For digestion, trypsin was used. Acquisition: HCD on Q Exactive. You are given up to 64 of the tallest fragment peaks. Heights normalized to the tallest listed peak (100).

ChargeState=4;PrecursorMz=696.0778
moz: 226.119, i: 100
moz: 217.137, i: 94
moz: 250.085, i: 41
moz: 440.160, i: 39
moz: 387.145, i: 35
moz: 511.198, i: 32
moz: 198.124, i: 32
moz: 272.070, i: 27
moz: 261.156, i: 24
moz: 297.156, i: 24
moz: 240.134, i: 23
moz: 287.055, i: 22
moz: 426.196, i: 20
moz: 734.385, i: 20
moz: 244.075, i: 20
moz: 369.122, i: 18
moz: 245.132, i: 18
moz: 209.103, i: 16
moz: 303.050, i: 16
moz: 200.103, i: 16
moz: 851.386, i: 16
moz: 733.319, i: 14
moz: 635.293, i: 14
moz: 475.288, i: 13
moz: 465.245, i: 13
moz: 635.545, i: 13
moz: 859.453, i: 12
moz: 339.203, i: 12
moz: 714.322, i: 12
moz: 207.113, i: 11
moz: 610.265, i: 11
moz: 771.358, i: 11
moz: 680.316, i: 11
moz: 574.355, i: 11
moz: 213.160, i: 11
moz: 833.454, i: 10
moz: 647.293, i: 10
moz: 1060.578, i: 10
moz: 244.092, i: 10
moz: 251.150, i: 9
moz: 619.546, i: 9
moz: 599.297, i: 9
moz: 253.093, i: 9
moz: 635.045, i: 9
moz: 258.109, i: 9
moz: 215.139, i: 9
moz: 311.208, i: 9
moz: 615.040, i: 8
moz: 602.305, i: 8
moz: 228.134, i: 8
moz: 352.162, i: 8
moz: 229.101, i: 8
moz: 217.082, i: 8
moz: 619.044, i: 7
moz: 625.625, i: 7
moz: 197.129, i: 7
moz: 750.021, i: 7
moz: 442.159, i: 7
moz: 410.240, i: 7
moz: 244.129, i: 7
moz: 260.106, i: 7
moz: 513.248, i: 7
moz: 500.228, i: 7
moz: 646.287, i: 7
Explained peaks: y2 at 250.085, y3 at 387.145, y4 at 500.228, y5 at 599.297, y6 at 714.322, y7 at 851.386, y7^2+ at 426.196, y20^3+ at 771.358, y22^4+ at 635.045, b2 at 245.132, a2 at 217.137, int PQA at 297.156, int VHD at 352.162, int HDVL at 465.245, int PQASFD at 646.287, y22^4+ isotope at 635.293, y22^4+ 2nd isotope at 635.545
Best match: IMPQASFDQLHM[+15.9949]VSETVHDVLHAC[+57.0215] (strong, 85%)
PTMs: oxidation on M12 and carbamidomethylation on C24
Calculated mass: 2780.2720 Da
Share of listed intensity explained: 33%
Observed mass: 2780.282 Da